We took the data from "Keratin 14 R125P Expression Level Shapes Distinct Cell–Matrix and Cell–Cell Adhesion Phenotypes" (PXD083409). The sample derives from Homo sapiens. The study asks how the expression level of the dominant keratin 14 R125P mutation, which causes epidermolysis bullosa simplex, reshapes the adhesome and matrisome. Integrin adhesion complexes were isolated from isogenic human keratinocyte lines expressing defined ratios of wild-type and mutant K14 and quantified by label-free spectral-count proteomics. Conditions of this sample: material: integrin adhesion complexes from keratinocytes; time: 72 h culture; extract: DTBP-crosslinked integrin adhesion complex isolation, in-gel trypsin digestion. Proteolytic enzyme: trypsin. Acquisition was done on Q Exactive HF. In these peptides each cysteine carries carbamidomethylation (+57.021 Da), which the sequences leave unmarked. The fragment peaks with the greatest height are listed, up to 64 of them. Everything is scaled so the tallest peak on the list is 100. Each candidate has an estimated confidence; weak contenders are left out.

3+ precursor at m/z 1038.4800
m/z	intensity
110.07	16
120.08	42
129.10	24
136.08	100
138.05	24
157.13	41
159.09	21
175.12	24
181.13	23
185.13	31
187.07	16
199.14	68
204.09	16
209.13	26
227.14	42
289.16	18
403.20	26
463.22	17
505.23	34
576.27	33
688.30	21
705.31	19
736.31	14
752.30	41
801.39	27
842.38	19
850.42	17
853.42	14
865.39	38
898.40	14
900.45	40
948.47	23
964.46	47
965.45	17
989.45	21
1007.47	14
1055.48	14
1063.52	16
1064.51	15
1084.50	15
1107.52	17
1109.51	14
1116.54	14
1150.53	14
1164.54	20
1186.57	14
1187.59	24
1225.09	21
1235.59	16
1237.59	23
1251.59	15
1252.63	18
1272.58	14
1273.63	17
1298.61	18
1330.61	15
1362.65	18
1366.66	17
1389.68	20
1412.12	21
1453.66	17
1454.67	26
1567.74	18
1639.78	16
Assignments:
y1: 175.12
y2: 289.16
y3: 403.20
y6: 752.30
y7: 865.39
y8: 964.46
y9: 1063.52
y10: 1150.53
y11: 1251.59
y13: 1453.66
b6: 736.31
b9: 1064.51
b22²⁺: 1225.09
b23²⁺: 1298.61
y6-CH4SO: 688.30
immonium H: 110.07
immonium Y: 136.08
y13 isotope: 1454.67
Rank 1: (carb)-TLYDAELSQMQSHISDTSVVLSM(ox)DNNR
Conf.: 65%
Other contenders: none
Observed mass: 3112.418 Da